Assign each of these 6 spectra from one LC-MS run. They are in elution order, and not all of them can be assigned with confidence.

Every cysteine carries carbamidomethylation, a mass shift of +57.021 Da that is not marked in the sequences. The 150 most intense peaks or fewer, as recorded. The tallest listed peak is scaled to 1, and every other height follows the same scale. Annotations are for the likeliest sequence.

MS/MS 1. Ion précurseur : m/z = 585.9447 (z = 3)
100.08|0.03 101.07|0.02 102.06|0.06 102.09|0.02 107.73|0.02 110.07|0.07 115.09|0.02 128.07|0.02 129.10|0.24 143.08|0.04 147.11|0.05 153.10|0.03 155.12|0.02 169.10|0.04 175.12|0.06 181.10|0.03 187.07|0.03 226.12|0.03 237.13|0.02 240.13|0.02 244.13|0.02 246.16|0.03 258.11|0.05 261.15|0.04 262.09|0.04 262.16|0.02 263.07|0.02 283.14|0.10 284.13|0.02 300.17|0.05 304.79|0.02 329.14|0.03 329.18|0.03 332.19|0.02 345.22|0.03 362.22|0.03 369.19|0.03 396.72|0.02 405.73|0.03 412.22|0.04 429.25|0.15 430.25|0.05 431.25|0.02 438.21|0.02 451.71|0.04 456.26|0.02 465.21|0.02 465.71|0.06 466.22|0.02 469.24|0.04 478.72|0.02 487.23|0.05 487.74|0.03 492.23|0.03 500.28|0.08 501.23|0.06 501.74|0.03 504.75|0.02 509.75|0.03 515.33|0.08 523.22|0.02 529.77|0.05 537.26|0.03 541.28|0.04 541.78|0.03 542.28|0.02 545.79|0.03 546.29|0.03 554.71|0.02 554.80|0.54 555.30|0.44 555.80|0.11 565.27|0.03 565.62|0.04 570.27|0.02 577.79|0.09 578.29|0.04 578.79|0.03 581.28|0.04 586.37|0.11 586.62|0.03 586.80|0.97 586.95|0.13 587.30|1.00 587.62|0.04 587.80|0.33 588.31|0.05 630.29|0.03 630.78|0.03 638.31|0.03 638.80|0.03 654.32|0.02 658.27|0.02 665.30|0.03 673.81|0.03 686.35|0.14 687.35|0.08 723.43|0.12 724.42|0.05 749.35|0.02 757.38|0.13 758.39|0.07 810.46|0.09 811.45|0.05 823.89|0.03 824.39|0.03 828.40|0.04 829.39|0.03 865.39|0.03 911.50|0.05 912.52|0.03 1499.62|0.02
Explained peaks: no ion series assigned
Peptide candidates: none found
Neutral mass: 1754.812 Da
A peptide near this m/z would explain some peaks: GGM[Oxidation]TSHAAVVAR (2+), giving y1 175.12, y2 246.16, b3 262.09, y3 345.22, y5 515.33, y7 723.43, y8 810.46

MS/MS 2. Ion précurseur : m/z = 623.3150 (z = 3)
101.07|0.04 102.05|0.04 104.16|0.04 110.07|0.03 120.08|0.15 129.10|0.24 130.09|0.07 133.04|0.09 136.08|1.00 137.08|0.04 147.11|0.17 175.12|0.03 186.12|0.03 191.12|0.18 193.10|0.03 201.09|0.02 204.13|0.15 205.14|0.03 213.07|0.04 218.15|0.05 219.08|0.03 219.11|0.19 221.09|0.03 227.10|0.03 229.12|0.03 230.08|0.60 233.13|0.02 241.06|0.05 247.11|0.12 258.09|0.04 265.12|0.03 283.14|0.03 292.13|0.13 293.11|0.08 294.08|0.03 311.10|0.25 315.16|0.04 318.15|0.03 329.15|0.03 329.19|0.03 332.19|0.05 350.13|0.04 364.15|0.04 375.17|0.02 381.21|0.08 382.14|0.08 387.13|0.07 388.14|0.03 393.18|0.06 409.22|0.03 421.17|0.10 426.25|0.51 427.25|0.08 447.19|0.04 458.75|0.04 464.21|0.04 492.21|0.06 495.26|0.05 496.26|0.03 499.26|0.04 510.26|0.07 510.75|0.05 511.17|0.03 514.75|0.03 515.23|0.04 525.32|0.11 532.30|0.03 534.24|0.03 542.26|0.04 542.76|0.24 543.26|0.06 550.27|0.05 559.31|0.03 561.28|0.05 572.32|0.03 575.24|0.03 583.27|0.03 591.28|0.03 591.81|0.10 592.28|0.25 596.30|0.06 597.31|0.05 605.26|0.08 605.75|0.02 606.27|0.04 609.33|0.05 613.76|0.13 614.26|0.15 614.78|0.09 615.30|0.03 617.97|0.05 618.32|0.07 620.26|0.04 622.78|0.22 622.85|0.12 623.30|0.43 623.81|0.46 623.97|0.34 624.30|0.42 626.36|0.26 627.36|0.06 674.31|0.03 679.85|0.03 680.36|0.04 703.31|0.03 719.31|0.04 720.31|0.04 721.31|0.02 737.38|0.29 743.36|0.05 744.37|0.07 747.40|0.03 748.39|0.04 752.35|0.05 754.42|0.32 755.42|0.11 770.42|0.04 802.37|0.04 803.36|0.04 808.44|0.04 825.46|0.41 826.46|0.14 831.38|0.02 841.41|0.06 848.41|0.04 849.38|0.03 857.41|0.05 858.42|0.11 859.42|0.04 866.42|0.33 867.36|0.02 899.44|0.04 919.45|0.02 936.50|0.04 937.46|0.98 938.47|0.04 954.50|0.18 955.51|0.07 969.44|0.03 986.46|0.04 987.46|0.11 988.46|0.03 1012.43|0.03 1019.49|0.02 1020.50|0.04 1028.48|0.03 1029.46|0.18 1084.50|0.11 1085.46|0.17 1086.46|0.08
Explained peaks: no ion series assigned
Peptide candidates: none found
Neutral mass: 1866.923 Da
A peptide near this m/z would explain some peaks: YM[Oxidation]AEGAVEYAK (2+), giving y1 147.11, y2 218.15, b2 311.10, y3 381.21, y4 510.26, y5 609.33, y6 680.36, y7 737.38, b8 867.36, y9 937.46, y10 1084.50

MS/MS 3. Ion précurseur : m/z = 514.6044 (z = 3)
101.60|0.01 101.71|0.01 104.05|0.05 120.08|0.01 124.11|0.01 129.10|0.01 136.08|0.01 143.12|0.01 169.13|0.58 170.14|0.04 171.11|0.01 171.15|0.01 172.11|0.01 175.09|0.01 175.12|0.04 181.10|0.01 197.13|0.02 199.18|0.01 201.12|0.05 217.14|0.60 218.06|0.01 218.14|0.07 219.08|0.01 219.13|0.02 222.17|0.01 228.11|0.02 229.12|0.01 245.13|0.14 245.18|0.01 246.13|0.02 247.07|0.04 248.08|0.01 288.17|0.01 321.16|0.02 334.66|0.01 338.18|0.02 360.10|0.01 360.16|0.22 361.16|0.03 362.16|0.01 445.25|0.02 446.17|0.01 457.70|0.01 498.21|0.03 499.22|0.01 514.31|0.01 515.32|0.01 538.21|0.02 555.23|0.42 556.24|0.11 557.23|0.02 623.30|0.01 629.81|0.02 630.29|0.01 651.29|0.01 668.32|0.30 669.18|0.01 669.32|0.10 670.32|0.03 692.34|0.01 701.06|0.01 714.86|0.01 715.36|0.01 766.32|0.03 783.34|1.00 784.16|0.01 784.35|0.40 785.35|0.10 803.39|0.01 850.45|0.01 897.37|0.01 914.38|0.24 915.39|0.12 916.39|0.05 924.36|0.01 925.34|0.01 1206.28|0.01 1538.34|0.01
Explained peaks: no ion series assigned
Peptide candidates: unidentified
Neutral mass: 1540.791 Da
A peptide near this m/z would explain some peaks: LMDIGCYR (2+), giving y1 175.12, b2 245.13, y2 338.18, b3 360.16, y3 498.21, y4 555.23, y5 668.32, y6 783.34, y7 914.38

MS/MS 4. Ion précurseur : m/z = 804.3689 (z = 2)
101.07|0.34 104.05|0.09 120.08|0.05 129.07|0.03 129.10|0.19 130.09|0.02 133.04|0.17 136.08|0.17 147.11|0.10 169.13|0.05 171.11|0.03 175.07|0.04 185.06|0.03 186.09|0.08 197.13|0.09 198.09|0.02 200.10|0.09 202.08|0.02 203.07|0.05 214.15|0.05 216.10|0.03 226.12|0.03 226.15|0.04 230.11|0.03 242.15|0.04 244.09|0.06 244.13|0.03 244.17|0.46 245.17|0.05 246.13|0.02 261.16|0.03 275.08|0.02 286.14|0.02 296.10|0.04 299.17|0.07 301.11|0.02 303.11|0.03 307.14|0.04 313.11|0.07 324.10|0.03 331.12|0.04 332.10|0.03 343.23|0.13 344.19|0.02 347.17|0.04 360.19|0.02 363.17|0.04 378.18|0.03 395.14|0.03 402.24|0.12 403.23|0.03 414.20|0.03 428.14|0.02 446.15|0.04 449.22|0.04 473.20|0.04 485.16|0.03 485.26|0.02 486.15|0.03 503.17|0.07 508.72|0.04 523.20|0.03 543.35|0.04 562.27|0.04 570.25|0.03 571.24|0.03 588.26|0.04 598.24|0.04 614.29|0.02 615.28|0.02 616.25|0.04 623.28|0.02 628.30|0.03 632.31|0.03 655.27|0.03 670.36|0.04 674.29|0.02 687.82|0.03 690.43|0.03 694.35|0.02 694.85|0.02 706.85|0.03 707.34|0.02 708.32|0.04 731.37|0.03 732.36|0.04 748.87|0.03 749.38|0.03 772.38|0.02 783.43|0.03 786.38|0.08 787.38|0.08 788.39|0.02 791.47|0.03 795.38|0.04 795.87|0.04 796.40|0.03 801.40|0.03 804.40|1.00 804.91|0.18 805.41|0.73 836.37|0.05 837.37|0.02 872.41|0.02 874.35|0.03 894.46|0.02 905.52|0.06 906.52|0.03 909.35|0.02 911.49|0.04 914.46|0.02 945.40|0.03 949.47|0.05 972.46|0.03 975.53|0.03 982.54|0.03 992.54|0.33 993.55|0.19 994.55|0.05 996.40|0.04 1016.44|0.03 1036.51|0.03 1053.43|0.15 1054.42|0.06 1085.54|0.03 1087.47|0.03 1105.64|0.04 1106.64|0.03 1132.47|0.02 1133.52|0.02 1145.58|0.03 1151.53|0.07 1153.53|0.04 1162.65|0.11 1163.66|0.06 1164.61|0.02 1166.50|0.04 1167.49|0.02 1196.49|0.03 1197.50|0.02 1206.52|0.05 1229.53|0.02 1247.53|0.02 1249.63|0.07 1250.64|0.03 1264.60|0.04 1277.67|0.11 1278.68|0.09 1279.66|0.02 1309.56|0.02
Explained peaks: no ion series assigned
Peptide candidates: unknown
Neutral mass: 1606.723 Da
A peptide near this m/z would explain some peaks: QIADEAMDAAACIGCGACVAACK (3+), giving y1 147.11, b2 242.15, y2 307.14, y3 378.18, y4 449.22, b6 628.30, y8 836.37, b9 945.40, y9 996.40, y10 1053.43, b11 1087.47

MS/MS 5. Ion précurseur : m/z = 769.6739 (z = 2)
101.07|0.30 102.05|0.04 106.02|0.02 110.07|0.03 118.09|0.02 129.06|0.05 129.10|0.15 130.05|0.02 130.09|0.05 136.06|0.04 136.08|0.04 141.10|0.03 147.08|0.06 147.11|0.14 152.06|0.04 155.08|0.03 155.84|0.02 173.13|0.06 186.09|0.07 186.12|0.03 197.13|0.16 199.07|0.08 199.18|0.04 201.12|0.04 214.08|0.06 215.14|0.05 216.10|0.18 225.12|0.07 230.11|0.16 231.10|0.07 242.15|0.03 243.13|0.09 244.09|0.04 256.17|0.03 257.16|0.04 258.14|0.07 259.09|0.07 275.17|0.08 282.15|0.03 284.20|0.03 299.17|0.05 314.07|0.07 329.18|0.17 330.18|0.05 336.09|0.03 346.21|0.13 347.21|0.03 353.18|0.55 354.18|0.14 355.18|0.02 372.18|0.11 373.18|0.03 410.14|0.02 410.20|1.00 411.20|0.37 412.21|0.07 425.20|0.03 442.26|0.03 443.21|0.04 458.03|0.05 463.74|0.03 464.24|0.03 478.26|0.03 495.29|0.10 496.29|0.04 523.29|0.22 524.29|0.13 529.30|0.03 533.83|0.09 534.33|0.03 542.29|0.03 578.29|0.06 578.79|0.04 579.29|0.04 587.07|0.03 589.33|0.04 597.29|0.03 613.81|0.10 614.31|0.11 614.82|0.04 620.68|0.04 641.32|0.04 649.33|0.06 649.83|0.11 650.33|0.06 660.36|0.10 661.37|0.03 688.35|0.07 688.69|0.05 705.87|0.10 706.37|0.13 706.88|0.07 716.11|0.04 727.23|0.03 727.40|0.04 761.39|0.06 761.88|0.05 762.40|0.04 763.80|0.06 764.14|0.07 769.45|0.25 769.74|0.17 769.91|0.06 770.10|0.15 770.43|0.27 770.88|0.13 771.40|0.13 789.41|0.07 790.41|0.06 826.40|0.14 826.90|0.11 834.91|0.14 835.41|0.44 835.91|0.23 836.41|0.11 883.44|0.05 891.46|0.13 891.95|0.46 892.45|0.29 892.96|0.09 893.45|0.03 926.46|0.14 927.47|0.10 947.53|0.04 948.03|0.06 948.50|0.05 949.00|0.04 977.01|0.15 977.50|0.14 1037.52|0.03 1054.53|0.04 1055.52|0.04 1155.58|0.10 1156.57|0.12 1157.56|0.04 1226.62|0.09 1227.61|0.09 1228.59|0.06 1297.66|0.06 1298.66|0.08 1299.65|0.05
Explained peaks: no ion series assigned
Peptide candidates: unidentified
Neutral mass: 1537.333 Da

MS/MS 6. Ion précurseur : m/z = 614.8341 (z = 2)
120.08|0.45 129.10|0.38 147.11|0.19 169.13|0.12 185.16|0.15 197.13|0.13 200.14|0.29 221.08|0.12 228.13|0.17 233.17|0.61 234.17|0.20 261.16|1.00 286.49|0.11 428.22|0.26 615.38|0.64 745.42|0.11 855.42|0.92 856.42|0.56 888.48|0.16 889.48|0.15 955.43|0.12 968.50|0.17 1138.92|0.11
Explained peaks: no ion series assigned
Peptide candidates: none found
Neutral mass: 1227.654 Da

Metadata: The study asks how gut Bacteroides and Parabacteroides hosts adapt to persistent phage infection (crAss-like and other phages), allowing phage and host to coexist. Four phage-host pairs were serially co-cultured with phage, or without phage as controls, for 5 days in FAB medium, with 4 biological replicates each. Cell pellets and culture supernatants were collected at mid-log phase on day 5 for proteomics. enzyme=trypsin. Acquired on Orbitrap Exploris 480 with HCD.